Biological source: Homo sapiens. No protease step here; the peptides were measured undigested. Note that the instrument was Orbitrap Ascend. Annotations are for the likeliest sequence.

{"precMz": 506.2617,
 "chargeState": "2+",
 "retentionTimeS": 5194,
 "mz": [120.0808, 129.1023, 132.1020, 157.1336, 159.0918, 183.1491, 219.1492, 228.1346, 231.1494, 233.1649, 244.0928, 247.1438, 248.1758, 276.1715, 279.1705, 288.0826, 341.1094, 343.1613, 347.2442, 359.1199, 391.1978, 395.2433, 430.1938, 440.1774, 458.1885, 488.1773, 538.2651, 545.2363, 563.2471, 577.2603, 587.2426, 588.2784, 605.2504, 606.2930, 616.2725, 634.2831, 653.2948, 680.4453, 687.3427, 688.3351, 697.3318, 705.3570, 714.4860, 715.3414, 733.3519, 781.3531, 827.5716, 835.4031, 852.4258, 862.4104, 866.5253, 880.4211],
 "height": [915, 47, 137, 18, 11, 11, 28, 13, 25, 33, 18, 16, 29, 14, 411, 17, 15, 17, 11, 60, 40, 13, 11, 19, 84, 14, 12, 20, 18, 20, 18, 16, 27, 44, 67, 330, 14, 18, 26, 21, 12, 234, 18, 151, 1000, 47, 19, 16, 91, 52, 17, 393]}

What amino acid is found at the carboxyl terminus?
Leucine or isoleucine (L/I).

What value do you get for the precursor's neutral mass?
Mass (neutral) 1010.509 Da, computed as (m/z − 1.00728) × 2.

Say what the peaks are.
| m/z | ion |
|---|---|
| 132.10 | y1 |
| 279.17 | y2 |
| 276.17 | b2 |
| 391.20 | b3 |
| 563.25 | b5 |
| 634.28 | b6 |
| 733.35 | b7 |
| 880.42 | b8 |
| 545.24 | b5-H2O |
| 616.27 | b6-H2O |
| 715.34 | b7-H2O |
| 862.41 | b8-H2O |
| 248.18 | a2 |
| 606.29 | a6 |
| 705.36 | a7 |
| 852.43 | a8 |
| 219.15 | internal VF-CO |
| 228.13 | internal GAV |
| 244.09 | internal DGA |
| 247.14 | internal VF |
| 288.08 | internal DDG |
| 343.16 | internal DGAV |
| 359.12 | internal DDGA |
| 120.08 | Imm-F |

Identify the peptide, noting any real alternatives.
KFDDGAVFL
Confidence in the match: 99%

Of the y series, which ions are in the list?
y1 and y2.